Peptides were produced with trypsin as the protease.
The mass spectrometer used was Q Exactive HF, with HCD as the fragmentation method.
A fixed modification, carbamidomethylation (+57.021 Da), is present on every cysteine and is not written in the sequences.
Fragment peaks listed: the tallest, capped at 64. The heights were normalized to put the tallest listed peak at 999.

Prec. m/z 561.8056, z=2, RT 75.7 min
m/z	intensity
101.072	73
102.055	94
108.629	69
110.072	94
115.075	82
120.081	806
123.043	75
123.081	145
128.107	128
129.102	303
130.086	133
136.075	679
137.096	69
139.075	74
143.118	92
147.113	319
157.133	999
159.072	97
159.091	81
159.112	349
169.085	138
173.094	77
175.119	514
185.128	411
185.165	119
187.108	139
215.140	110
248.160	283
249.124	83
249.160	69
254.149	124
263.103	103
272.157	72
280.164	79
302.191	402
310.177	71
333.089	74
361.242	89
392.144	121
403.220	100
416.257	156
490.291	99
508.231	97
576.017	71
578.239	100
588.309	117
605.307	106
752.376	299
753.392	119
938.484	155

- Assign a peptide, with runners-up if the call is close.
  #1 ALSVFDELTK (99%)

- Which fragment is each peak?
  immonium E: 102.06
immonium F: 120.08
y1-H2O+: 129.10
y1-NH3+: 130.09
y1+: 147.11
a2+: 157.13
internal-SV-CO: 159.11
b2+: 185.13
internal-SV: 187.11
internal-LT: 215.14
y2+: 248.16
b3-H2O+: 254.15
internal-FD: 263.10
b3+: 272.16
y3+: 361.24
internal-FDE: 392.14
y4+: 490.29
y5+: 605.31
y6+: 752.38
y8+: 938.48

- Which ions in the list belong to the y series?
  y1, y2, y3, y4, y5, y6 and y8.

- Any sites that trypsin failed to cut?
  No missed cleavages.

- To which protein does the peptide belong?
  Large ribosomal subunit protein uL2c (rpl2, A0T0I1), residues 17 to 26.